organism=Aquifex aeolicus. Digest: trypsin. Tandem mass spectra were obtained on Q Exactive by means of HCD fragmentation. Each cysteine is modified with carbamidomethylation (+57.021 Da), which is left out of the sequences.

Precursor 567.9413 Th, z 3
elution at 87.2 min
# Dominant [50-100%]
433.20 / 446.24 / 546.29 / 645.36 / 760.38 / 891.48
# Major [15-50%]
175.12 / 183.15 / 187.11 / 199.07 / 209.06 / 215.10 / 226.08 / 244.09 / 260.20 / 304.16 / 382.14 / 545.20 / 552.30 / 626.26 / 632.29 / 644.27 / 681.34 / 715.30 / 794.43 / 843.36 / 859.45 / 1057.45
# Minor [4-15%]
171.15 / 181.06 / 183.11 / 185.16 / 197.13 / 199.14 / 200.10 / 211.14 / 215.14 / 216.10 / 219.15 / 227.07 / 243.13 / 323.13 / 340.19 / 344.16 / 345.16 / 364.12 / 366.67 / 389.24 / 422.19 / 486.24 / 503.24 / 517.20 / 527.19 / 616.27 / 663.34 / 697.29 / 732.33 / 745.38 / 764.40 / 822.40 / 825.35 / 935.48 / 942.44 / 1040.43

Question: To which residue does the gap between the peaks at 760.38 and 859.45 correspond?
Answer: That is a gap of 99.07, so it matches valine (V) (residue mass 99.07).

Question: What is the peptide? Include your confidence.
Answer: EDHYVAQVDVIEER (almost certain)

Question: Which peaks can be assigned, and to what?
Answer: y1 = 175.12; VD-CO internal = 187.11; AQ internal = 200.10; VD internal = 215.10; IE-CO internal = 215.14; b2-H2O = 227.07; IE internal = 243.13; y2 = 304.16; b3-H2O = 364.12; b3 = 382.14; b7 2+ = 422.19; y3 = 433.20; a4 = 517.20; b4-H2O = 527.19; b4 = 545.20; y4 = 546.29; a5 = 616.27; b5-H2O = 626.26; b5 = 644.27; y5 = 645.36; b6-H2O = 697.29; b6 = 715.30; y6 = 760.38; b7-H2O = 825.35; b7 = 843.36; y7 = 859.45; b8 = 942.44; b9-NH3 = 1040.43; b9 = 1057.45

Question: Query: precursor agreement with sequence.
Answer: Computed m/z 567.9408, giving +0.9 ppm error.

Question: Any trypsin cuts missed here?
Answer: No.

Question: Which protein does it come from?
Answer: Lon protease (lon, O66605), residues 113 to 126.

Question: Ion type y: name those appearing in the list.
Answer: y1, y2, y3, y4, y5, y6 and y7.